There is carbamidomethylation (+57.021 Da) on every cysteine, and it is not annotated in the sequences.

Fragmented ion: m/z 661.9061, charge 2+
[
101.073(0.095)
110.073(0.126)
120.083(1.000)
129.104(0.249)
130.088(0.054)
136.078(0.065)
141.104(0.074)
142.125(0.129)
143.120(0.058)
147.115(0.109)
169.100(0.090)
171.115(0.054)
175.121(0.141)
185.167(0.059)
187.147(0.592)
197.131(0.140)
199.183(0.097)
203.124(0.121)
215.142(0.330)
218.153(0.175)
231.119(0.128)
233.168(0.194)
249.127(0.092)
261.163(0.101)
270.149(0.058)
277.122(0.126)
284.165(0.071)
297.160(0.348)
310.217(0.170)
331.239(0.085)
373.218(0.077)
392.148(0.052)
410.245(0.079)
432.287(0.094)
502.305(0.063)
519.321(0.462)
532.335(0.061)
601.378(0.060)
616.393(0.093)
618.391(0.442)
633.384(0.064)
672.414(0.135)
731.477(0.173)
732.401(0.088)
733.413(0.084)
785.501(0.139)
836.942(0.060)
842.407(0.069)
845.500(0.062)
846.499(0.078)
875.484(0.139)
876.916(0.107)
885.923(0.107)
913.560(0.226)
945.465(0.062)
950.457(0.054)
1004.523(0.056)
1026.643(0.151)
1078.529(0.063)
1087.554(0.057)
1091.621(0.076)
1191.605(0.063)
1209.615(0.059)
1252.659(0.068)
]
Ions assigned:
y1	175.121
y4	502.305
y5	601.378
y6	672.414
y7	785.501
y8	913.560
y9	1026.643
b2	169.100
b3	297.160
b4	410.245
b6-H2O	633.384
a2	141.104
immonium Q	101.073
Best hit: PAQIQLAVLVDR 99%
Modifications: none
Chemical formula: C59H103N17O17
Intensity explained: 19%
Cleavages seen: 8 of 11
Source protein: Bifunctional protein PyrR (pyrR, A0A1D2KVV7)
Protein's organism: Brochothrix thermosphacta

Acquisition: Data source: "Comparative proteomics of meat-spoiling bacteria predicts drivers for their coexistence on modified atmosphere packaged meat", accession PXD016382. Sample conditions: material: bacterial cells; medium: meat simulation medium; time: exponential growth phase. The proteins underwent trypsin digestion. MS/MS on Q Exactive HF-X, fragmentation by HCD.